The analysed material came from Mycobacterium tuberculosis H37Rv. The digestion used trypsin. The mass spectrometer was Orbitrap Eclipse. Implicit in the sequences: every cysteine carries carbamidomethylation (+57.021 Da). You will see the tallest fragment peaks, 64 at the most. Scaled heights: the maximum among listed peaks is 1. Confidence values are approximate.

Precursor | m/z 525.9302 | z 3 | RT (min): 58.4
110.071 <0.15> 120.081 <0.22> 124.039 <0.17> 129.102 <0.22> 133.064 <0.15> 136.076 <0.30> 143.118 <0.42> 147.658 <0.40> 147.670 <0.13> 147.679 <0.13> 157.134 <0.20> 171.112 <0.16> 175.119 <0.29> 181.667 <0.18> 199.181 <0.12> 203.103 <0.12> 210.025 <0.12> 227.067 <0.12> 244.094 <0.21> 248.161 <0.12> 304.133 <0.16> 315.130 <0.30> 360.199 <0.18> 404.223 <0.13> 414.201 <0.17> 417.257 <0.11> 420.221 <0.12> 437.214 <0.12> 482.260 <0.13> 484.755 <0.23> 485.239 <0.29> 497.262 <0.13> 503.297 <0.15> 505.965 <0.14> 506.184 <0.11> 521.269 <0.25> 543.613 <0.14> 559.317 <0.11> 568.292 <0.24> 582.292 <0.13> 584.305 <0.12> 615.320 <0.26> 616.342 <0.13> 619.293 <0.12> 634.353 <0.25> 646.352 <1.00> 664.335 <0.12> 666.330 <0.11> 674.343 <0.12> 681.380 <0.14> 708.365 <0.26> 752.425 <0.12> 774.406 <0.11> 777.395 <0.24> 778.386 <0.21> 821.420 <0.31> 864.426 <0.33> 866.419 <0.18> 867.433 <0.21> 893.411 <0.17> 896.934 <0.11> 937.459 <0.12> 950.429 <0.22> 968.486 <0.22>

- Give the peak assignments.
  129.10 → y1-H2O
143.12 → a2
171.11 → b2
248.16 → y2
315.13 → int(DQA)
414.20 → b4
485.24 → b5
584.31 → b6
646.35 → y7
777.40 → y8
864.43 → y9

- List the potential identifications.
  AVDQAVQSMGGNGLTK
Confidence: 0.99